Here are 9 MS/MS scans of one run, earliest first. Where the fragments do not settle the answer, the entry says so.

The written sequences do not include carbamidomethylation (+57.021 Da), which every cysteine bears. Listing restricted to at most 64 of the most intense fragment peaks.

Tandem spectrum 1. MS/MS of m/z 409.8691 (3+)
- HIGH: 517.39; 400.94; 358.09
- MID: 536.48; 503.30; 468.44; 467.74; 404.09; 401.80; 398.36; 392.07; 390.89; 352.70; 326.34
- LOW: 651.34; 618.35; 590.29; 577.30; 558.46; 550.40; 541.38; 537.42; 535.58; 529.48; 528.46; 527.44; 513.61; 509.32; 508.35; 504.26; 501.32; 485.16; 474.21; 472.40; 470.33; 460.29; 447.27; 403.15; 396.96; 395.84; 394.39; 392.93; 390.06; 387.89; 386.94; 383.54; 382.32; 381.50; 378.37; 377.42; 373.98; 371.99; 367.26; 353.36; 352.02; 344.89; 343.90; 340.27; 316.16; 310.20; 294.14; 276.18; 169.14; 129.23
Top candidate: GVHGPEGFHYK [0.99]
Bonds covered: 5 of 10
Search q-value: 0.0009
Peptide ends: one end was not made by the enzyme
Order not shown by the fragments: G1-V2, G4-E6, G7-F8, Y10-K11
What each peak is:
- y2, 310.20
- y3, 447.27
- y5, 651.34
- y5^2+, 326.34
- y8^2+, 467.74
- y9^2+, 536.48
- y9^3+, 358.09
- b3, 294.14
- precursor-H2O^3+, 404.09

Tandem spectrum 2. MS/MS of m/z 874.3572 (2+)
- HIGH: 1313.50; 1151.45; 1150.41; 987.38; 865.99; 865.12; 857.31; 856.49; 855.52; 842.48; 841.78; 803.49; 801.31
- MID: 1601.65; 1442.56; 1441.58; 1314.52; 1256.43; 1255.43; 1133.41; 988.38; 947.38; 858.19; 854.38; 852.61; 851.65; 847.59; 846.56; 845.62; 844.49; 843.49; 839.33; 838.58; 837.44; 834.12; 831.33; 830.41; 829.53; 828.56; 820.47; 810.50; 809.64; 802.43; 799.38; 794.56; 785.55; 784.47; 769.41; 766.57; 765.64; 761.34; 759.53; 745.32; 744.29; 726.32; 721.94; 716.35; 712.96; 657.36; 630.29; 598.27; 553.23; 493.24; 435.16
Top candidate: AAYEYYDAGNHWCK [0.90]
Bonds covered: 11 of 13
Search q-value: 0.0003
Peptide ends: one end was not made by the enzyme
Order not shown by the fragments: D7-A8
What each peak is:
- y3, 493.24
- y4, 630.29
- y5, 744.29
- y6, 801.31
- y8, 987.38
- y9, 1150.41
- y10, 1313.50
- y10^2+, 657.36
- y11, 1442.56
- y11^2+, 721.94
- y12^2+, 803.49
- b4, 435.16
- b5, 598.27
- b6, 761.34
- b8, 947.38
- b11, 1255.43
- b12, 1441.58
- b13, 1601.65
- y5-H2O, 726.32
- y7-H2O, 854.38
- y9-NH3, 1133.41
- precursor-H2O^2+, 865.12
- y6 iso1, 802.43
- y8 iso1, 988.38
- y9 iso1, 1151.45
- b11 iso1, 1256.43
- y10 iso1, 1314.52

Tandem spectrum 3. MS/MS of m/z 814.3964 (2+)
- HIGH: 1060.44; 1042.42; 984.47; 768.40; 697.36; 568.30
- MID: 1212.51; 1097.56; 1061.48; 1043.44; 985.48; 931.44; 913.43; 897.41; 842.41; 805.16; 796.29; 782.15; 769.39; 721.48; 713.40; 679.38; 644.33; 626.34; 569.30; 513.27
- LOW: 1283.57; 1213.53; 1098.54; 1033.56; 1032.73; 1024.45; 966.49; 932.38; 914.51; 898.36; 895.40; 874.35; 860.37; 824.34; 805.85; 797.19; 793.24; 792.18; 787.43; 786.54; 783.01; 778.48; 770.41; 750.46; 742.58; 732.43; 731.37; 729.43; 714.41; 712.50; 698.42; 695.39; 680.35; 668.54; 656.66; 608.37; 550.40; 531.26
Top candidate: SVSAADLSEAEPTLTH [0.99]
Bonds covered: 9 of 15
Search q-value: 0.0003
Peptide ends: one end was not made by the enzyme
Order not shown by the fragments: S1-V2, S3-A4, P12-H16
What each peak is:
- y5, 568.30
- y6, 697.36
- y7, 768.40
- y8, 897.41
- y9, 984.47
- y10, 1097.56
- y11, 1212.51
- y12, 1283.57
- y14^2+, 721.48
- b6, 531.26
- b7, 644.33
- b8, 731.37
- b9, 860.37
- b10, 931.44
- b11, 1060.44
- y6-H2O, 679.38
- y7-H2O, 750.46
- y9-H2O, 966.49
- b6-H2O, 513.27
- b7-H2O, 626.34
- b8-H2O, 713.40
- b9-H2O, 842.41
- b10-H2O, 913.43
- b11-H2O, 1042.42
- y5 iso1, 569.30
- y6 iso1, 698.42
- b8-H2O iso1, 714.41
- b8 iso1, 732.43
- y7 iso1, 769.39
- y8 iso1, 898.36
- b10-H2O iso1, 914.51
- b10 iso1, 932.38
- y9 iso1, 985.48
- b11-H2O iso1, 1043.44
- b11 iso1, 1061.48
- y10 iso1, 1098.54
- y11 iso1, 1213.53

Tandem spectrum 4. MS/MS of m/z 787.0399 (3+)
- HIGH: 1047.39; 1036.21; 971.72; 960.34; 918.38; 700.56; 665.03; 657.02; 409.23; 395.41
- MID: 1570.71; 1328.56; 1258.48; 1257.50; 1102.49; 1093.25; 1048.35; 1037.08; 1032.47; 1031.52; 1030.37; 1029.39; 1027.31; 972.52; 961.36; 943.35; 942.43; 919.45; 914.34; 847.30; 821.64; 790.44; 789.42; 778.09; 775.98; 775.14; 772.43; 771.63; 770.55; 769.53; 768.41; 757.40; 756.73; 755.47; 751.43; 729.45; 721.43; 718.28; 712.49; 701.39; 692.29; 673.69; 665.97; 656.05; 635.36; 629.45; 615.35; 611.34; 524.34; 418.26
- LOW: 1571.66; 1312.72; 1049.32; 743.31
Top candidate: CQEN(deam)GQELSPIALEPGPEPHR [0.80] / CQENGQ(deam)ELSPIALEPGPEPHR [0.15]
What each peak is, assuming the first:
- y3, 409.23
- y5, 635.36
- y6, 692.29
- y7, 789.42
- y7^2+, 395.41
- y8, 918.38
- y9, 1031.52
- y10, 1102.49
- y12, 1312.72
- y12^2+, 657.02
- y13^2+, 700.56
- y14^2+, 757.40
- y15^2+, 821.64
- y18^2+, 971.72
- y19^2+, 1036.21
- b3, 418.26
- b6, 718.28
- b7, 847.30
- b8, 960.34
- b9, 1047.39
- b11, 1257.50
- b11^2+, 629.45
- b12, 1328.56
- b12^2+, 665.03
- b13^2+, 721.43
- b14, 1570.71
- b20^2+, 1093.25
- b8-H2O, 942.43
- b8-NH3, 943.35
- b9-H2O, 1029.39
- b13-H2O^2+, 712.49
- y8 iso1, 919.45
- b8 iso1, 961.36
- y9 iso1, 1032.47
- b9 iso1, 1048.35
- b11 iso1, 1258.48
- b14 iso1, 1571.66

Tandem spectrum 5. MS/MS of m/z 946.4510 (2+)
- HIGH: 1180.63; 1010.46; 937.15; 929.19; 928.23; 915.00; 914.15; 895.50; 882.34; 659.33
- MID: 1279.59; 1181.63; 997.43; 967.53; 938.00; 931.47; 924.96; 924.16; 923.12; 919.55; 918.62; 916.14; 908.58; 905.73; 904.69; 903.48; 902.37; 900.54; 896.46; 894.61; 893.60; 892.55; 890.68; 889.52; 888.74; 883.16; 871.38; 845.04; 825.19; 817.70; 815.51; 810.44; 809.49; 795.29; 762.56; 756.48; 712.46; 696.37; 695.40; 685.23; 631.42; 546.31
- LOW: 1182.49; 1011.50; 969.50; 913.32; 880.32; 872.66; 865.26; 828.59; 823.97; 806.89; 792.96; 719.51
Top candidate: PEEQEVGIDPLSSYSNK [0.90]
Bonds covered: 5 of 16
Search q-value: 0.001
Peptide ends: one end was not made by the enzyme
Order not shown by the fragments: P1-E5, G7-I8, P10-L11, S12-K17
What each peak is:
- y6, 685.23
- y8, 895.50
- y9, 1010.46
- y11, 1180.63
- y12, 1279.59
- b6, 712.46
- b8, 882.34
- b9, 997.43
- b6-NH3, 695.40
- precursor-H2O^2+, 937.15
- b8 iso1, 883.16
- y8 iso1, 896.46
- y9 iso1, 1011.50
- y11 iso1, 1181.63

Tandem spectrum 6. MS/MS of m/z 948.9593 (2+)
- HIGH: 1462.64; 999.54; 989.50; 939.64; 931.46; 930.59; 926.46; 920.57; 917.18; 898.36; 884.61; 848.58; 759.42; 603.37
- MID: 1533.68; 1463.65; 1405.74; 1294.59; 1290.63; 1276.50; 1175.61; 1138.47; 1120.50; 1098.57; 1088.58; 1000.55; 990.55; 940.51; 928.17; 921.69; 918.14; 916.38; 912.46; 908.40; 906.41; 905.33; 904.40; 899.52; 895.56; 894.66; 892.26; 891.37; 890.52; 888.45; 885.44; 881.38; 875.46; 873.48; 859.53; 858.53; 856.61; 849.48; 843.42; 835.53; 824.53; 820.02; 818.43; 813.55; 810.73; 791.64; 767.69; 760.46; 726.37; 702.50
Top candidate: YSIAGDDSVTEGVTDLVR [0.90]
Bonds covered: 11 of 17
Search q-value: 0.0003
Peptide ends: one end was not made by the enzyme
Order not shown by the fragments: Y1-I3, T14-R18
What each peak is:
- y5, 603.37
- y6, 702.50
- y7, 759.42
- y8, 888.45
- y9, 989.50
- y10, 1088.58
- y11, 1175.61
- y12, 1290.63
- y13, 1405.74
- y14, 1462.64
- y15, 1533.68
- b9, 908.40
- b11, 1138.47
- b13, 1294.59
- b11-H2O, 1120.50
- b13-H2O, 1276.50
- precursor-H2O^2+, 939.64
- y7 iso1, 760.46
- y9 iso1, 990.55
- y14 iso1, 1463.65

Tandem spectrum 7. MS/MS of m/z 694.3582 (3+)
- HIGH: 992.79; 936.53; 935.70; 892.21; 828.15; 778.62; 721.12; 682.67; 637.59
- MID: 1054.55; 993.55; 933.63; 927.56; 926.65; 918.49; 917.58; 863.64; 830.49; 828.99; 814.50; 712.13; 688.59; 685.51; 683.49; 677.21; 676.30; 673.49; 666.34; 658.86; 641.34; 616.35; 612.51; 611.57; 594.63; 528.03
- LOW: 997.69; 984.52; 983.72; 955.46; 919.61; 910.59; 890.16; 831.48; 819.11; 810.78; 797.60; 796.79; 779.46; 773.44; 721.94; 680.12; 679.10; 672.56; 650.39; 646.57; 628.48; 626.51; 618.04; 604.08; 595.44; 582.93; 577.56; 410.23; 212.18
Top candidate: PNSGAVDWTVHSGPQLLFR [0.99]
Bonds covered: 13 of 18
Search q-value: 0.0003
Peptide ends: one end was not made by the enzyme
Order not shown by the fragments: W8-T9, Q15-R19
What each peak is:
- y5, 676.30
- y6, 773.44
- y7, 830.49
- y8, 917.58
- y9, 1054.55
- y9^2+, 528.03
- y10^2+, 577.56
- y12^2+, 721.12
- y13^2+, 778.62
- y14^2+, 828.15
- y15^2+, 863.64
- y16^2+, 892.21
- y17^2+, 935.70
- y18^2+, 992.79
- b2, 212.18
- b7, 641.34
- b11^2+, 582.93
- b12^2+, 626.51
- y14-H2O^2+, 819.11
- b5-NH3, 410.23
- precursor-H2O^3+, 688.59
- y7 iso1, 831.48
- y8 iso1, 918.49

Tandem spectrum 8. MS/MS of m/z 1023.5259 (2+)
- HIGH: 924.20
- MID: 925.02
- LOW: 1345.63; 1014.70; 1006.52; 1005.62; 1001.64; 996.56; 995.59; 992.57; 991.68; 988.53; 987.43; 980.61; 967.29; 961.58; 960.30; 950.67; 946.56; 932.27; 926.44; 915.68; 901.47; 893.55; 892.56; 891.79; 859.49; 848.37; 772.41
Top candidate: GAPSRAVAGASAMFAGLQDLGV [0.60]
What each peak is:
- precursor-H2O^2+, 1014.70

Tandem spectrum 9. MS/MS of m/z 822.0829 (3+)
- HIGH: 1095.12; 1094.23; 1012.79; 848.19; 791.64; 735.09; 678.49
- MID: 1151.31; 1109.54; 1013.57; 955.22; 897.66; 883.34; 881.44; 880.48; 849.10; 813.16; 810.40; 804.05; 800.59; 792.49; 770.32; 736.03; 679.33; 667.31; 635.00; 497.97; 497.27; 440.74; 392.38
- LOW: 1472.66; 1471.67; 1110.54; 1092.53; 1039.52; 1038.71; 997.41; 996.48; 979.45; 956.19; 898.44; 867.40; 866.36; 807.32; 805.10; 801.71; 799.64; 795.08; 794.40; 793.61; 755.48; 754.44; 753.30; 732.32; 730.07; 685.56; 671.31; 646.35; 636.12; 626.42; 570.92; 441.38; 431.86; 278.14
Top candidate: YNYDDVLLLSQFIRPHGGM(ox)LP [0.98]
Bonds covered: 13 of 20
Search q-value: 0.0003
Peptide ends: one end was not made by the enzyme
Order not shown by the fragments: R14-P21
What each peak is:
- y8, 880.48
- y8^2+, 440.74
- y9^2+, 497.27
- y10^2+, 570.92
- y11^2+, 635.00
- y12^2+, 678.49
- y13^2+, 735.09
- y14^2+, 791.64
- y15^2+, 848.19
- y16^2+, 897.66
- y17^2+, 955.22
- y18^2+, 1012.79
- y19^2+, 1094.23
- y20^2+, 1151.31
- b2, 278.14
- b5, 671.31
- b6, 770.32
- b7, 883.34
- b8, 996.48
- b9, 1109.54
- b12, 1471.67
- b6-NH3, 753.30
- b7-NH3, 866.36
- b9-NH3, 1092.53
- y8 iso1, 881.44
- b8 iso1, 997.41
- b9 iso1, 1110.54
- b12 iso1, 1472.66

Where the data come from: The sample: run type: standard; material: synthetic tryptic peptide pool. MS instrument: Orbitrap Fusion ETD | fragmentation: CID. The fragment scans are low resolution (about ±0.5 m/z). The sample consists of synthetic peptides.